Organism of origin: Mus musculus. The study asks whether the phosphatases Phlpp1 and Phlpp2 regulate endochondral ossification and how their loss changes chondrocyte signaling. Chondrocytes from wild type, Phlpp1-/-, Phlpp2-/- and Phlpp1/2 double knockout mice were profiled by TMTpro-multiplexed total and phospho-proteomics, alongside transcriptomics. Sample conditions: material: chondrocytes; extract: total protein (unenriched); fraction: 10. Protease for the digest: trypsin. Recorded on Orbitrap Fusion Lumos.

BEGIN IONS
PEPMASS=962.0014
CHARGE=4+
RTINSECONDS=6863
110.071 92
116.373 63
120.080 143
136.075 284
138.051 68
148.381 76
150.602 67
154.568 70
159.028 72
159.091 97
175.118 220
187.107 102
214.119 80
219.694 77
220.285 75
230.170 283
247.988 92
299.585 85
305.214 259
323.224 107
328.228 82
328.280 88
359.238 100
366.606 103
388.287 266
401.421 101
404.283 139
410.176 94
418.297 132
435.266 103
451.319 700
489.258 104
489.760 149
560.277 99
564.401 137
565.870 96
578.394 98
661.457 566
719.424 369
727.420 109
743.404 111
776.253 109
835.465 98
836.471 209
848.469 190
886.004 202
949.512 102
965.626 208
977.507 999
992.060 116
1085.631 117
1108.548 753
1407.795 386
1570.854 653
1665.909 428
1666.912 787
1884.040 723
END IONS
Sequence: (+304.21)-VSIDEEMLEVGDC(+57.02)VSVIPDDSSK(+304.21)PLYLAR
Posterior probability: 0.90
Molecular formula: C155[13C]14H276N36[15N]4O56S2; Calculated mass: 3843.9771 Da; Mass error: -0.2 ppm; Bonds covered: 9 of 28; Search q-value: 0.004; Taxon: Mus musculus; Observed mass: 3843.976 Da; Residues whose order the peaks leave open: S2-D4, L8-I17, P18-D19, D20-Y26, L27-A28
Fragment assignments:
y1 175.118
y3 359.238
y10++ 727.420
y12 1665.909
b1 404.283
b4 719.424
b5 848.469
b6 977.507
b7 1108.548
a6 949.512
Y immonium 136.075
whole tag 305.214
y12 isotope 1666.912